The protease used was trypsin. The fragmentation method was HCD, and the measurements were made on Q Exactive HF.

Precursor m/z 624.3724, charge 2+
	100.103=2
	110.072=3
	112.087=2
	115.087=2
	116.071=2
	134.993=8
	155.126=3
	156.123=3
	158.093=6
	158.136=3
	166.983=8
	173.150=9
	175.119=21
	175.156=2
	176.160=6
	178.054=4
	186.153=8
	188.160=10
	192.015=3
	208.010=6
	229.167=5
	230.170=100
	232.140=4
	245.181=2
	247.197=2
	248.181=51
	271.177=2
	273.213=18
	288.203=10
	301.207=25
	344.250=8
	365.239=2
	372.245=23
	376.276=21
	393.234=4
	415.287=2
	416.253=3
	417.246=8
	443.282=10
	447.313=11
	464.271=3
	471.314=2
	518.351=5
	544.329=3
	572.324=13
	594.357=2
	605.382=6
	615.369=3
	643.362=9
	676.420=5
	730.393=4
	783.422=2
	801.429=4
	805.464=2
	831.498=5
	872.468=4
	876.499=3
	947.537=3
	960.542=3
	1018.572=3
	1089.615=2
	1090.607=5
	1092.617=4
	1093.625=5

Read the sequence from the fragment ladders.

Precursor: m/z 624.3724; charge: 2+; neutral mass: 1246.730 Da.

The y ions, taken from the C-terminus, build up from water plus a proton (19.018):
y1 376.276: +357.258 = K(+229.16)
y2 447.313: +71.037 = A
y3 518.351: +71.038 = A
y4 605.382: +87.031 = S
y5 676.420: +71.038 = A
y6 805.464: +129.044 = E
y7 876.499: +71.035 = A
y8 947.537: +71.038 = A
From the last y ion to the intact peptide (MH+): 300.20 = A with the terminal +229.16

b ladder, read from the N-terminal end, beginning with a proton (1.007):
b1 301.207: +300.200 = A with the terminal +229.16
b2 372.245: +71.038 = A
b3 443.282: +71.037 = A
b4 572.324: +129.042 = E
b5 643.362: +71.038 = A
b6 730.393: +87.031 = S
b7 801.429: +71.036 = A
b8 872.468: +71.039 = A
MH+ minus water minus the last b ion: 357.26 = K(+229.16)

[TMT6plex]-AAAEASAAK[TMT6plex] is the matched peptide, and its calculated mass is 1246.729 Da.

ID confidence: confident, 99%
Labelled peaks:
- 376.28: y1
- 447.31: y2
- 518.35: y3
- 605.38: y4
- 676.42: y5
- 805.46: y6
- 876.50: y7
- 947.54: y8
- 301.21: b1
- 372.25: b2
- 443.28: b3
- 572.32: b4
- 643.36: b5
- 730.39: b6
- 801.43: b7
- 872.47: b8
- 783.42: b7-H2O
- 273.21: a1
- 344.25: a2
- 415.29: a3
- 544.33: a4
- 615.37: prec-H2O^2+
- 230.17: tag ion